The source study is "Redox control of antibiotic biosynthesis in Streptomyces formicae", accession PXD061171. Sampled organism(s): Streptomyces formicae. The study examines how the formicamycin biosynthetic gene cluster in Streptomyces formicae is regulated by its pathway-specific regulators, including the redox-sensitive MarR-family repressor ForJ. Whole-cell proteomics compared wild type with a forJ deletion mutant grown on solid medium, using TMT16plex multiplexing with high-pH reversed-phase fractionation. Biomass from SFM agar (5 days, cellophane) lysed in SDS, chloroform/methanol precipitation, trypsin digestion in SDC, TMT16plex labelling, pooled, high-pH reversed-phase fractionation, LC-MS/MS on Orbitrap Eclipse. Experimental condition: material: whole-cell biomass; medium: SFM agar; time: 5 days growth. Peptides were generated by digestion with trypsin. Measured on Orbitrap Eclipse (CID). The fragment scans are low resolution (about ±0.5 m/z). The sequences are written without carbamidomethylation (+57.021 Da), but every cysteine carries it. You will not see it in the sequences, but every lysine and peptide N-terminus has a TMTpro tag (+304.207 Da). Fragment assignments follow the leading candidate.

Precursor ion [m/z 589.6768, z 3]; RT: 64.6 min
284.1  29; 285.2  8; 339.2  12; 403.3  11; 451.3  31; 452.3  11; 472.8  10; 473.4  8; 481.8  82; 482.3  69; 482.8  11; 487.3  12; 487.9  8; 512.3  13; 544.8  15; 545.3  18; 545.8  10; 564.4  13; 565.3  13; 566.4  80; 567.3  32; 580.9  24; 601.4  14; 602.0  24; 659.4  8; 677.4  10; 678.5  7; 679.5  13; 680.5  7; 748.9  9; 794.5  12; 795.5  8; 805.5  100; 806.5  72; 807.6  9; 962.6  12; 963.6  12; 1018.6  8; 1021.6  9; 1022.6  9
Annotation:
y1	451.3
y2	566.4
y3	679.5
y4	794.5
y6	962.6
y6²⁺	481.8
b3	564.4
b4	677.4
b5	805.5
b5²⁺	403.3
b7²⁺	487.3
b8²⁺	544.8
b9²⁺	601.4
y6-H2O²⁺	472.8
y1 iso1	452.3
y2 iso1	567.3
y3 iso1	680.5
Proposed sequence: TSALQPADLDK
Confidence: near certain, 99%
Modifications: only the fixed ones; Precursor mass error: +0.8 ppm; Bonds covered: 7 of 10; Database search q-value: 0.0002; From protein: Desferrioxamine E transporter (KY5_2920, A0A291Q8Q3); Measured neutral mass: 1766.009 Da; Order not fixed by the main ion series: T1-A3, P6-A7